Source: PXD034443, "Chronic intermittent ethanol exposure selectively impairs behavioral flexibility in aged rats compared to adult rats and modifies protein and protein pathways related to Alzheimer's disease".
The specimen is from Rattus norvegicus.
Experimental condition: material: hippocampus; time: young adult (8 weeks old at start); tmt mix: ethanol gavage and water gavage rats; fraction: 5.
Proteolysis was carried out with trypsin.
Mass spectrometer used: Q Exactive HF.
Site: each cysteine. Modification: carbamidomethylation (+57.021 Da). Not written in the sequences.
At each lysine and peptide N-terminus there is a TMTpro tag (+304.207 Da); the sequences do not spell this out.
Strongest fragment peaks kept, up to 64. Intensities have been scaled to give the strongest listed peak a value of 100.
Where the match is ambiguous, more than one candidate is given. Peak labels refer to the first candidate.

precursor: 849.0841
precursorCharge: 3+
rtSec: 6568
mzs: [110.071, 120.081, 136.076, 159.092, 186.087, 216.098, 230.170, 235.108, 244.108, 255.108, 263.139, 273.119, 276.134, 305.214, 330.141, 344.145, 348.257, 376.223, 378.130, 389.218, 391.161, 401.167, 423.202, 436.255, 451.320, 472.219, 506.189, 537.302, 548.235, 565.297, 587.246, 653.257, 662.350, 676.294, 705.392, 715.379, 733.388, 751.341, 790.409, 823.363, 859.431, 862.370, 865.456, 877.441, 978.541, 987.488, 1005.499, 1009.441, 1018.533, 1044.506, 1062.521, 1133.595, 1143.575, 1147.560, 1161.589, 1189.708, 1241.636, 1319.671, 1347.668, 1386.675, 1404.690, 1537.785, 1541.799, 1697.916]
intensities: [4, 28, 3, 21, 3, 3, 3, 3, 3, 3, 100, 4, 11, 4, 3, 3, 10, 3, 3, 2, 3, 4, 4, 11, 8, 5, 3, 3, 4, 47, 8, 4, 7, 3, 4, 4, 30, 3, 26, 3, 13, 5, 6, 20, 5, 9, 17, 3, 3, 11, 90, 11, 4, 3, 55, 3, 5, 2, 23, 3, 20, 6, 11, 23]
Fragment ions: y2 263.139 | y3 376.223 | b1 436.255 | b2 565.297 | b3 662.350 | b4 733.388 | b5 790.409 | b6 877.441 | b7 1005.499 | b8 1062.521 | b9 1161.589 | b10 1347.668 | b11 1404.690 | b4-H2O 715.379 | b6-H2O 859.431 | b7-H2O 987.488 | b8-H2O 1044.506 | b9-H2O 1143.575 | b11-H2O 1386.675 | a2 537.302 | a4 705.392 | a9 1133.595 | a10 1319.671 | QG internal 186.087 | SQ internal 216.098 | WG internal 244.108 | GSQ-H2O internal 255.108 | GSQ internal 273.119 | FQ internal 276.134 | GSQG internal 330.141 | LDD internal 344.145 | DDF internal 378.130 | QFL internal 389.218 | DFQ internal 391.161 | GLDD internal 401.167 | FQF internal 423.202 | WGLD internal 472.219 | DDFQ internal 506.189 | imm F 120.081 | imm W 159.092 | tag ion 305.214
First choice: MEPAGSQGVWGLDDFQFLPF
Confidence in the match: 99%
Close rivals: -
Modifications: only the fixed ones
Calculated mass: 2544.2320 Da
Mass error: -0.6 ppm
Bond coverage: 13 of 19
Source protein: Serine/threonine-protein phosphatase 2A activator (Ptpa, A0ABK0L0P6)
Organism: Rattus norvegicus
Specificity: one end was not made by the enzyme